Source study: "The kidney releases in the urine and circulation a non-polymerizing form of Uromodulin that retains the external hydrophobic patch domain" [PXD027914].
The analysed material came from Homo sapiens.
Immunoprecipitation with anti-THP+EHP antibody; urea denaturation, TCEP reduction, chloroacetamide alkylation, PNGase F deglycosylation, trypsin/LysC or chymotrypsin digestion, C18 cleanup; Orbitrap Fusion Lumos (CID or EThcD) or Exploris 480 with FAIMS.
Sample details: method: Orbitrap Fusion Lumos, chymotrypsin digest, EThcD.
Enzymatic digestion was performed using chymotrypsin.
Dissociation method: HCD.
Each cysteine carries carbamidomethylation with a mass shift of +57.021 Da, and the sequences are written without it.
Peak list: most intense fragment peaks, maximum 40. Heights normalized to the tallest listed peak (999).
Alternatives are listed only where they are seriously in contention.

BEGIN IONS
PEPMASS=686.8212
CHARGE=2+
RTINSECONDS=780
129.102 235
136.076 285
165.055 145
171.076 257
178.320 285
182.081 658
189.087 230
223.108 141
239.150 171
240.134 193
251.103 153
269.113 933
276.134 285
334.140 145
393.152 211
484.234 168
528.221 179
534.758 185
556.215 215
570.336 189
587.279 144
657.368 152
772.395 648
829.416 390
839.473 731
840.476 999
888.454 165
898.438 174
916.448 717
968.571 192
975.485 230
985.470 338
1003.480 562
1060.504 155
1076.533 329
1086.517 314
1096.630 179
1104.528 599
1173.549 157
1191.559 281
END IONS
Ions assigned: immonium Y (136.076), int. ST-H2O (171.076), y1+ (182.081), int. ST (189.087), y2-H2O+ (251.103), y2+ (269.113), b5+ (570.336), b12-H2O++ (587.279), b6+ (657.368), b7+ (772.395), b8+ (829.416), a9+ (888.454), b9-H2O+ (898.438), b9+ (916.448), a10+ (975.485), b10-H2O+ (985.470), b10+ (1003.480), a11+ (1076.533), b11-H2O+ (1086.517), b11+ (1104.528), b12-H2O+ (1173.549), b12+ (1191.559)
Ranking:
- VSRINSDGSSTSY | 0.99
Monoisotopic mass: 1371.6266 Da
Precursor error: +0.9 ppm
Share of listed intensity explained: 62%
Protein match: Immunoglobulin heavy variable 3-74 (IGHV3-74, A0A0B4J1X5)
Residues: 67-79